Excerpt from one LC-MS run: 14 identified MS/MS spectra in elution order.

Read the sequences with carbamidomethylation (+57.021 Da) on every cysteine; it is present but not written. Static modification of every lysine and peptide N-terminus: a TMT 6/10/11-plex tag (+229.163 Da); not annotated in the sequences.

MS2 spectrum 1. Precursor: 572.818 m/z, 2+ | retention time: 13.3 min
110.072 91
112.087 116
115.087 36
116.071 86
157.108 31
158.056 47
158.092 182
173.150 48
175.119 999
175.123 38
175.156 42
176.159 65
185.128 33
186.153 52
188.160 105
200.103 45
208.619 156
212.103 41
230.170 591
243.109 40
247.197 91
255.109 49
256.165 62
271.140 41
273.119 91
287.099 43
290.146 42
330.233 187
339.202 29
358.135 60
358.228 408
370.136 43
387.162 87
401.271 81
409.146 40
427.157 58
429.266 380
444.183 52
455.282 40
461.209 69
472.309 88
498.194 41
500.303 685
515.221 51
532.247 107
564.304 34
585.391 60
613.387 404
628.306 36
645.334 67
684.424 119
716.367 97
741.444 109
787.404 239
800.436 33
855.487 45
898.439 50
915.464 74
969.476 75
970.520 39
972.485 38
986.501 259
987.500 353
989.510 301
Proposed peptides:
#1 QAALAGNDR (secure)
Modifications: only the fixed ones
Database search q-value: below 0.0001
Peaks accounted for: {"R-NH3 immonium": 112.09, "y1-H2O": 157.11, "y1-NH3": 158.09, "y1": 175.12, "AL internal": 185.13, "intact tag": 230.17, "AGN internal": 243.11, "AAL internal": 256.17, "y2-NH3": 273.12, "GND internal": 287.10, "y2": 290.15, "a1": 330.23, "AGND internal": 358.14, "b1": 358.23, "y3-NH3": 387.16, "a2": 401.27, "b2": 429.27, "y4-NH3": 444.18, "y4": 461.21, "a3": 472.31, "b3": 500.30, "y5-NH3": 515.22, "y5": 532.25, "prec-NH3 2+": 564.30, "a4": 585.39, "b4": 613.39, "y6-NH3": 628.31, "y6": 645.33, "b5": 684.42, "y7": 716.37, "b6": 741.44, "y8": 787.40, "b7": 855.49, "b8": 970.52}

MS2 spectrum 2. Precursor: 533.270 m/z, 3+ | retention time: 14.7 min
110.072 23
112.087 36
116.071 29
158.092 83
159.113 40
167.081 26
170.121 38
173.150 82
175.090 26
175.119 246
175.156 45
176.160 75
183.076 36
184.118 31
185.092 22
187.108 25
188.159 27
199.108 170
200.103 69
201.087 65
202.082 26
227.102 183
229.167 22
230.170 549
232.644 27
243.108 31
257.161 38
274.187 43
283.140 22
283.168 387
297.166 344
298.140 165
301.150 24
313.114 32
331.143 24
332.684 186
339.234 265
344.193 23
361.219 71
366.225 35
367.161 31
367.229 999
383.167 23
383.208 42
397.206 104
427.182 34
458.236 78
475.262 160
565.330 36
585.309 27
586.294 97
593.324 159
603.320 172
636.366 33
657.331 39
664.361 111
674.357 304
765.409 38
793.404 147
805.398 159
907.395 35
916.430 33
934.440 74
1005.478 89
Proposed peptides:
#1 HPEAEMAQNSVR (secure)
Modifications: only the fixed ones
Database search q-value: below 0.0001
Peaks accounted for: {"H immonium": 110.07, "R-NH3 immonium": 112.09, "y1-NH3": 158.09, "SV-CO internal": 159.11, "y1": 175.12, "EA-H2O internal": 183.08, "b1 2+": 184.12, "SV internal": 187.11, "PE-CO internal": 199.11, "AQ internal": 200.10, "EA internal": 201.09, "NS internal": 202.08, "PE internal": 227.10, "intact tag": 230.17, "b2 2+": 232.64, "QN internal": 243.11, "y2-NH3": 257.16, "y2": 274.19, "NSV-H2O internal": 283.14, "b3 2+": 297.17, "PEA internal": 298.14, "NSV internal": 301.15, "MAQ internal": 331.14, "b4 2+": 332.68, "a1": 339.23, "y3-NH3": 344.19, "y3": 361.22, "b1": 367.23, "b5 2+": 397.21, "PEAE internal": 427.18, "y4-NH3": 458.24, "y4": 475.26, "a3": 565.33, "y5-H2O": 585.31, "y5-NH3": 586.29, "b3": 593.32, "y5": 603.32, "a4": 636.37, "y6-NH3": 657.33, "b4": 664.36, "y6": 674.36, "a5": 765.41, "b5": 793.40, "y7": 805.40, "y8-H2O": 916.43, "y8": 934.44, "y9": 1005.48}

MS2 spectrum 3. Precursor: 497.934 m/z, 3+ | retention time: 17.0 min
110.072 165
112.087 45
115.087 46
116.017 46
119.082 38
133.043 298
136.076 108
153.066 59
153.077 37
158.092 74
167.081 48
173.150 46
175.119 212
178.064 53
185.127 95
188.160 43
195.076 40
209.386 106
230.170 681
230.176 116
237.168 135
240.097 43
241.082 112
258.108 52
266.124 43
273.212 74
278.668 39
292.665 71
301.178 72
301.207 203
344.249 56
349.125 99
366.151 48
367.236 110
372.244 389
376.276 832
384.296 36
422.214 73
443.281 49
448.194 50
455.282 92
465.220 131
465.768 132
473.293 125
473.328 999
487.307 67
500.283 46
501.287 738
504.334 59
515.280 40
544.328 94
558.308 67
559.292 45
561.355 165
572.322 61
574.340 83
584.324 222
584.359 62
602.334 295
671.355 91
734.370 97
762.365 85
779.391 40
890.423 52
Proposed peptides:
#1 AAETCQEPK (secure)
Modifications: only the fixed ones
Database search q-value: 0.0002
Peaks accounted for: {"C(cam) immonium": 133.04, "intact tag": 230.17, "y2 2+": 237.17, "QE-H2O internal": 240.10, "QE internal": 258.11, "a1": 273.21, "b1": 301.21, "a2": 344.25, "b2": 372.24, "y1": 376.28, "a3": 473.29, "y2": 473.33, "b3": 501.29, "a4": 574.34, "b4-H2O": 584.32, "y3-H2O": 584.36, "b4": 602.33, "a5": 734.37, "b5": 762.37, "b6": 890.42}

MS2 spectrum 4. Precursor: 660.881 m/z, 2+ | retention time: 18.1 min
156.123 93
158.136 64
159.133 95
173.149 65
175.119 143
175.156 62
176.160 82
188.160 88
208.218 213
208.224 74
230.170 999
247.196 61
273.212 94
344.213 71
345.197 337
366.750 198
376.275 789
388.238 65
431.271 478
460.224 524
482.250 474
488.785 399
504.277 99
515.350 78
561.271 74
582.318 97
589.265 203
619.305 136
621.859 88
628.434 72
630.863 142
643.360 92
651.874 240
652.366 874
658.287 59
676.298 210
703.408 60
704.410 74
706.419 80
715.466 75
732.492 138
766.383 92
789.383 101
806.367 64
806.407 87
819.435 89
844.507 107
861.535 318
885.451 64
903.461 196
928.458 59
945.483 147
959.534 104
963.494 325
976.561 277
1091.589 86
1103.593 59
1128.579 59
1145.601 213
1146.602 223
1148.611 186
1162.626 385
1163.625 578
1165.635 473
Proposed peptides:
#1 DDESLRK (secure)
Modifications: only the fixed ones
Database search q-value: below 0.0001
Peaks accounted for: {"intact tag": 230.17, "b1": 345.20, "y4 2+": 366.75, "y1": 376.28, "y5 2+": 431.27, "b2": 460.22, "y6 2+": 488.79, "y2-NH3": 515.35, "a3": 561.27, "b3": 589.27, "y3-NH3": 628.43, "prec-H2O 2+": 651.87, "prec-NH3 2+": 652.37, "b4-H2O": 658.29, "b4": 676.30, "y4-NH3": 715.47, "y4": 732.49, "b5": 789.38, "y5-NH3": 844.51, "y5": 861.54, "b6-NH3": 928.46, "b6": 945.48, "y6-NH3": 959.53, "y6": 976.56}

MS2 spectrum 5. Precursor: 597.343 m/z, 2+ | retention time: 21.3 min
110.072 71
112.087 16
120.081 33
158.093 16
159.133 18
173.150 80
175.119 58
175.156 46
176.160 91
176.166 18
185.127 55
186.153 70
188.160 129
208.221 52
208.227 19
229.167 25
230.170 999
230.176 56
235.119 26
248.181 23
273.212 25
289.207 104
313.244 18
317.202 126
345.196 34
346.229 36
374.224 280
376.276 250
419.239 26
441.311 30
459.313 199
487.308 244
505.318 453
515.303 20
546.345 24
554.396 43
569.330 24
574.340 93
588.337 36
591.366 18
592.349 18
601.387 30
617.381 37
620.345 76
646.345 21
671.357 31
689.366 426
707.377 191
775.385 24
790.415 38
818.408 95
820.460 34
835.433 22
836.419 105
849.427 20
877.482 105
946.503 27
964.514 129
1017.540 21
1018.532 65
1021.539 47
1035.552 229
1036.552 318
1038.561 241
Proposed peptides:
#1 SGISDEK (secure)
Modifications: only the fixed ones
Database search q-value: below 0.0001
Peaks accounted for: {"intact tag": 230.17, "a1": 289.21, "b1": 317.20, "a2": 346.23, "b2": 374.22, "y1": 376.28, "a3": 459.31, "b3": 487.31, "y2": 505.32, "a4": 546.35, "b4": 574.34, "prec-H2O 2+": 588.34, "y3": 620.35, "b5-H2O": 671.36, "b5": 689.37, "y4": 707.38, "a6": 790.42, "b6": 818.41, "y5": 820.46, "y6": 877.48}

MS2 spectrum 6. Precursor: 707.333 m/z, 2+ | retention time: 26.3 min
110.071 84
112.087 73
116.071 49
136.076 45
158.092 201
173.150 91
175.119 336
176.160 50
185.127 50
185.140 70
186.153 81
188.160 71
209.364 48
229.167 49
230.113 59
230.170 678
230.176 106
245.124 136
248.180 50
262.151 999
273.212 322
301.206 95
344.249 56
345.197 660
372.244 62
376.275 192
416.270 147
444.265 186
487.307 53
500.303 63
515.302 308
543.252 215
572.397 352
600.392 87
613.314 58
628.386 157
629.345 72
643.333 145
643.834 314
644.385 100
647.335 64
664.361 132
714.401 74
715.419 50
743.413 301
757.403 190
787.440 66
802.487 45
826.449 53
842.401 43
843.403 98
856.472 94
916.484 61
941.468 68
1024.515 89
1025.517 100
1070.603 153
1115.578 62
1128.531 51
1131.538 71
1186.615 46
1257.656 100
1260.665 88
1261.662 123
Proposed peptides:
#1 DVAIDM[Oxidation]M[Oxidation]DSR (secure)
Modifications: oxidation on M6 and oxidation on M7
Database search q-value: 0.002
Peaks accounted for: {"R-NH3 immonium": 112.09, "y1-NH3": 158.09, "y1": 175.12, "intact tag": 230.17, "y2-NH3": 245.12, "y2": 262.15, "b1": 345.20, "a2": 416.27, "b2": 444.27, "a3": 487.31, "b3": 515.30, "a4": 600.39, "b4": 628.39, "a5": 715.42, "b5": 743.41, "b6-CH4SO": 826.45}

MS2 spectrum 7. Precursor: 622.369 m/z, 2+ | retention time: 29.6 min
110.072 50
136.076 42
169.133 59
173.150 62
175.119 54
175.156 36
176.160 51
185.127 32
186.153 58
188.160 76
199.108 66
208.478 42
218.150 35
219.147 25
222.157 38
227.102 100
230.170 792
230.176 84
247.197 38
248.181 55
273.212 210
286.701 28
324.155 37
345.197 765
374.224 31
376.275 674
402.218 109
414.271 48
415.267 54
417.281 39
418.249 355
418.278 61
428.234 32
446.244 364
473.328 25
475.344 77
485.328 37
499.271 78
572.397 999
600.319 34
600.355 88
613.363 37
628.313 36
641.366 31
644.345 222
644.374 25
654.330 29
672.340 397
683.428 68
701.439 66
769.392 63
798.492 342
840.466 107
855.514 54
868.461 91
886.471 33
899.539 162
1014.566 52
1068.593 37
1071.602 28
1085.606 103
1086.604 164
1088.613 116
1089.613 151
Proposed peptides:
#1 DTPEPVK (secure)
Modifications: only the fixed ones
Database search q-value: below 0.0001
Peaks accounted for: {"TP internal": 199.11, "PE internal": 227.10, "intact tag": 230.17, "PEP internal": 324.16, "b1": 345.20, "y1": 376.28, "a2": 418.25, "b2-H2O": 428.23, "b2": 446.24, "y2": 475.34, "y3": 572.40, "prec-H2O 2+": 613.36, "a4": 644.35, "b4-H2O": 654.33, "b4": 672.34, "y4-H2O": 683.43, "y4": 701.44, "b5": 769.39, "y5": 798.49, "a6": 840.47, "b6": 868.46, "y6": 899.54}

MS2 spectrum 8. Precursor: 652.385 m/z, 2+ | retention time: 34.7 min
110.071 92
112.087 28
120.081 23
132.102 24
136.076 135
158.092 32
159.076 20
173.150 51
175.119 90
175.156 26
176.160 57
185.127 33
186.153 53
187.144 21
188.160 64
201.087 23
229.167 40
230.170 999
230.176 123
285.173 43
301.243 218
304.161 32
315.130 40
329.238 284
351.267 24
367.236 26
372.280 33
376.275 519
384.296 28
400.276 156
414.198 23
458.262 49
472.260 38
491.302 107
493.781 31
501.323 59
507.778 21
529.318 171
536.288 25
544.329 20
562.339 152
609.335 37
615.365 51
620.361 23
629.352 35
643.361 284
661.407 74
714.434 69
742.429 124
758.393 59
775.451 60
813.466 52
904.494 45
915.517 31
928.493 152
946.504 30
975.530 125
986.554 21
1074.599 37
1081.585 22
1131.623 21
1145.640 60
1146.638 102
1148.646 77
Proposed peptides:
#1 VAENVADK (secure)
Modifications: only the fixed ones
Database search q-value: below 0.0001
Peaks accounted for: {"AE internal": 201.09, "intact tag": 230.17, "a1": 301.24, "AEN internal": 315.13, "b1": 329.24, "a2": 372.28, "y1": 376.28, "b2": 400.28, "AENV internal": 414.20, "y2": 491.30, "a3": 501.32, "b3": 529.32, "y3-H2O": 544.33, "y3": 562.34, "a4": 615.37, "b4": 643.36, "y4": 661.41, "a5": 714.43, "b5": 742.43, "y5": 775.45, "b6": 813.47, "y6": 904.49, "b7": 928.49, "y7": 975.53}

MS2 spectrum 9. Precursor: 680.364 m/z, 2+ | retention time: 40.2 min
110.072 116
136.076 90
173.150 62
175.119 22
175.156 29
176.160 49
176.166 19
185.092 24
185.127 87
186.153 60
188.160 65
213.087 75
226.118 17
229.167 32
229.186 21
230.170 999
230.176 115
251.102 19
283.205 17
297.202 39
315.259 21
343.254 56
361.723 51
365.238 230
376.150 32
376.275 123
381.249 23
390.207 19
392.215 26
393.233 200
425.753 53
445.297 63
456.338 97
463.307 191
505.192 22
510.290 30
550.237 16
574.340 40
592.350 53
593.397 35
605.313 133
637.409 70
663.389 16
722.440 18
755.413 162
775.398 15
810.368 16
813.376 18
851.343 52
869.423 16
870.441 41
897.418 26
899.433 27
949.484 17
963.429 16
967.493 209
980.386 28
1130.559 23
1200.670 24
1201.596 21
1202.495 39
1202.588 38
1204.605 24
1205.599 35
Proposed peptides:
#1 YPDYESK (secure)
Modifications: only the fixed ones
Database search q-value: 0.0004
Peaks accounted for: {"Y immonium": 136.08, "intact tag": 230.17, "a1": 365.24, "PDY internal": 376.15, "y1": 376.28, "b1": 393.23, "y2-H2O": 445.30, "y2": 463.31, "PDYE internal": 505.19, "y3-H2O": 574.34, "y3": 592.35, "b3": 605.31, "y4": 755.41, "a5": 869.42, "y5": 870.44, "b5": 897.42, "y6-H2O": 949.48, "y6": 967.49}

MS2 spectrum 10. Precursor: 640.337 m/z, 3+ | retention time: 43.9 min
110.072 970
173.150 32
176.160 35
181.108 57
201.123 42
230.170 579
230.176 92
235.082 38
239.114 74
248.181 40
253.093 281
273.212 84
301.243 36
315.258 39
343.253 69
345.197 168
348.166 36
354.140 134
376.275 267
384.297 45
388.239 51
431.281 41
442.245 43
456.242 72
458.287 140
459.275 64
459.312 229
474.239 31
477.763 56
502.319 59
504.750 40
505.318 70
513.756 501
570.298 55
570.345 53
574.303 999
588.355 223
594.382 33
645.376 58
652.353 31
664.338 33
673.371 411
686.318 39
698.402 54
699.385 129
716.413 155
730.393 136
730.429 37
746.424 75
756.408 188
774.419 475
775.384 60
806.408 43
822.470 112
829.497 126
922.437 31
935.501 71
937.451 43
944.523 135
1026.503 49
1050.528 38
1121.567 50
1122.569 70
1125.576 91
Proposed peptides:
#1 GTADVTHDLQEM[Oxidation]K (secure)
Modifications: oxidation on M12
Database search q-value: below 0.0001
Peaks accounted for: {"H immonium": 110.07, "VT internal": 201.12, "intact tag": 230.17, "TH internal": 239.11, "HD internal": 253.09, "THD internal": 354.14, "y1": 376.28, "b2": 388.24, "a3": 431.28, "b7 2+": 456.24, "b3": 459.28, "y2-CH4SO": 459.31, "b8-H2O 2+": 504.75, "b8 2+": 513.76, "b9 2+": 570.30, "b4": 574.30, "y3-CH4SO": 588.36, "a5": 645.38, "y3": 652.35, "b5": 673.37, "y4-CH4SO": 716.41, "a6": 746.42, "b6-H2O": 756.41, "b6": 774.42, "y5-CH4SO": 829.50, "y6-CH4SO": 944.52, "b8": 1026.50}

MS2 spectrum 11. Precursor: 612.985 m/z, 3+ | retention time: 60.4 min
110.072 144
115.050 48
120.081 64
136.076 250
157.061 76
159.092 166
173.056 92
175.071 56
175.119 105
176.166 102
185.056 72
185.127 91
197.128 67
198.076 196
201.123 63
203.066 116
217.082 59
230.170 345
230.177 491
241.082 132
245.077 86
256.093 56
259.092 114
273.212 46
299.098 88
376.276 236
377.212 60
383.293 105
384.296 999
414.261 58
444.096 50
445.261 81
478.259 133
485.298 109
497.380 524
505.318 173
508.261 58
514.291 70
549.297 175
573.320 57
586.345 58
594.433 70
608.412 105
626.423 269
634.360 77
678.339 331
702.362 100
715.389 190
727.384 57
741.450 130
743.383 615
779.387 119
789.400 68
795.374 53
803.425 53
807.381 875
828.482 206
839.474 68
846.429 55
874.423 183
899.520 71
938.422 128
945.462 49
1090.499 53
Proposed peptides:
#1 SQQESWDLEEK (probable)
Modifications: only the fixed ones
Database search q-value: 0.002
Peaks accounted for: {"W immonium": 159.09, "intact tag": 230.17, "y1": 376.28, "b2": 445.26, "y2": 505.32, "b3": 573.32, "y3": 634.36, "b4": 702.36, "b5": 789.40, "b7": 1090.50}

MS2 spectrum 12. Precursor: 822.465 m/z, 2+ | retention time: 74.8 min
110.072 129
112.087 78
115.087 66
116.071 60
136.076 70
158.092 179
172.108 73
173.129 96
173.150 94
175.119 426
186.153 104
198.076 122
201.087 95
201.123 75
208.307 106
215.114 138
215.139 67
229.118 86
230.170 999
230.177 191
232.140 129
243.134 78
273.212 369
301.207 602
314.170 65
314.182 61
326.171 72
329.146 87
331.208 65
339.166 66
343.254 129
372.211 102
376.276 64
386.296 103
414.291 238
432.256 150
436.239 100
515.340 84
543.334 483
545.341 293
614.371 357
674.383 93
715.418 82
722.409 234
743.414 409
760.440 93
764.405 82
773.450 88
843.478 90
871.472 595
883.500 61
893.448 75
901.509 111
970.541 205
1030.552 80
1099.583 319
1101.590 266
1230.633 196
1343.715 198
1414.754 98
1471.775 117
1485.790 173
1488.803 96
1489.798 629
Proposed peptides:
#1 ALEAEQVEITVGR (secure)
Modifications: only the fixed ones
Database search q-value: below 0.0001
Peaks accounted for: {"R-NH3 immonium": 112.09, "y1-NH3": 158.09, "TV-CO internal": 173.13, "y1": 175.12, "EA internal": 201.09, "TV internal": 201.12, "y2-NH3": 215.11, "IT internal": 215.14, "VE internal": 229.12, "intact tag": 230.17, "y2": 232.14, "LE internal": 243.13, "a1": 273.21, "b1": 301.21, "LEA internal": 314.17, "y3-NH3": 314.18, "AEQ internal": 329.15, "y3": 331.21, "a2": 386.30, "b2": 414.29, "y4": 432.26, "a3": 515.34, "b3": 543.33, "y5": 545.34, "b4": 614.37, "y6": 674.38, "a5": 715.42, "b5": 743.41, "y7": 773.45, "a6": 843.48, "b6": 871.47, "y8-H2O": 883.50, "y8": 901.51, "b7": 970.54, "y9": 1030.55, "b8": 1099.58, "y10": 1101.59, "y11": 1230.63, "y12": 1343.72}

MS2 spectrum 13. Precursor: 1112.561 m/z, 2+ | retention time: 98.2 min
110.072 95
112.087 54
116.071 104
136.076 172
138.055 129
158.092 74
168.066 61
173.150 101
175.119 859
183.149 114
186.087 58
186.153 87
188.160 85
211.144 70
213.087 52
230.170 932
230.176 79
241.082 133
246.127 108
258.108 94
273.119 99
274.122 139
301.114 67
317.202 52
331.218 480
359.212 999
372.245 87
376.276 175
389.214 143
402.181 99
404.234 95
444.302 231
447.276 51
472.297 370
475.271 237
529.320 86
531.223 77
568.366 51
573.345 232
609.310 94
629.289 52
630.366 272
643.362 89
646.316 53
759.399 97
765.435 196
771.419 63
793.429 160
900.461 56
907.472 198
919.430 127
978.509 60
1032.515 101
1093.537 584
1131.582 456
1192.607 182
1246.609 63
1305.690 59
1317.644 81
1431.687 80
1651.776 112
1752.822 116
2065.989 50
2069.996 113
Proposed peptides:
#1 ELTGYNADVICLQEVDR (secure)
Modifications: only the fixed ones
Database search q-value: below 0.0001
Peaks accounted for: {"R-NH3 immonium": 112.09, "Y immonium": 136.08, "y1-NH3": 158.09, "y1": 175.12, "NA internal": 186.09, "intact tag": 230.17, "IC-CO internal": 246.13, "QE internal": 258.11, "y2-NH3": 273.12, "IC internal": 274.12, "NAD internal": 301.11, "a1": 331.22, "b1": 359.21, "y3": 389.21, "CLQ internal": 402.18, "a2": 444.30, "b2": 472.30, "CLQE internal": 531.22, "b3": 573.35, "y5-NH3": 629.29, "b4": 630.37, "y5": 646.32, "y6": 759.40, "a5": 765.44, "b5": 793.43, "b6": 907.47, "y7": 919.43, "b7": 978.51, "y8": 1032.52, "b8": 1093.54, "y9": 1131.58, "b9": 1192.61, "y10": 1246.61, "b10": 1305.69, "y11": 1317.64, "y12": 1431.69, "y14": 1651.78, "y15": 1752.82}

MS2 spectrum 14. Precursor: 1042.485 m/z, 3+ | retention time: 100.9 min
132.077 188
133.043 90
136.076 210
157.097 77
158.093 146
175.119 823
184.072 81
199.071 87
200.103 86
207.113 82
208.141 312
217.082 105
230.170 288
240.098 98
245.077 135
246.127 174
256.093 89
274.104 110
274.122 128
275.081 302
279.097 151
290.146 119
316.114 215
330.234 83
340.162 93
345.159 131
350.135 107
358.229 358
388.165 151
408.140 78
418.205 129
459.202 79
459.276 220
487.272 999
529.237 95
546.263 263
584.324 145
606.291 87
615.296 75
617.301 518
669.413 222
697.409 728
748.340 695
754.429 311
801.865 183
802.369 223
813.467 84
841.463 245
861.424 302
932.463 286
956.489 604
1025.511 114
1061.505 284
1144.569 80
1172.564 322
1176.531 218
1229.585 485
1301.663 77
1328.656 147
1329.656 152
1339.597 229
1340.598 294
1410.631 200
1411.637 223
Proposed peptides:
#1 QEPLGSDSEGVNCLAYDEAIMAQQDR (secure)
Modifications: only the fixed ones
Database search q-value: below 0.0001
Peaks accounted for: {"C(cam) immonium": 133.04, "Y immonium": 136.08, "GV internal": 157.10, "y1-NH3": 158.09, "y1": 175.12, "SE-H2O internal": 199.07, "AQ internal": 200.10, "SE internal": 217.08, "intact tag": 230.17, "DE internal": 245.08, "CL-CO internal": 246.13, "SEG-H2O internal": 256.09, "SEG internal": 274.10, "CL internal": 274.12, "NC internal": 275.08, "YD internal": 279.10, "y2": 290.15, "DEA internal": 316.11, "a1": 330.23, "CLA internal": 345.16, "AYD internal": 350.14, "b1": 358.23, "NCL internal": 388.17, "YDE internal": 408.14, "y3": 418.21, "NCLA internal": 459.20, "a2": 459.28, "b2": 487.27, "y4-NH3": 529.24, "y4": 546.26, "b3": 584.32, "y5": 617.30, "a4": 669.41, "b4": 697.41, "y6": 748.34, "b5": 754.43, "a6": 813.47, "b6": 841.46, "y7": 861.42, "y8": 932.46, "b7": 956.49, "b8-H2O": 1025.51, "y9": 1061.51, "a9": 1144.57, "b9": 1172.56, "y10": 1176.53, "b10": 1229.59, "b11": 1328.66, "b11 isotope": 1329.66, "y11": 1339.60, "y11 isotope": 1340.60, "y12": 1410.63, "y12 isotope": 1411.64}

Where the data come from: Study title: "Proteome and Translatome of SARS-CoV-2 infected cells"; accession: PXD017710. Sample origin: Homo sapiens. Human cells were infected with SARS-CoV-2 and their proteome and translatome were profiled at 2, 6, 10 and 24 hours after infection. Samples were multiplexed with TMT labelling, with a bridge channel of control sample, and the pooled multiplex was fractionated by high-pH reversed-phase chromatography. Experimental condition: run type: fraction series; material: cells; fraction: 2. The protease here was trypsin. MS/MS on Q Exactive HF, fragmentation by HCD.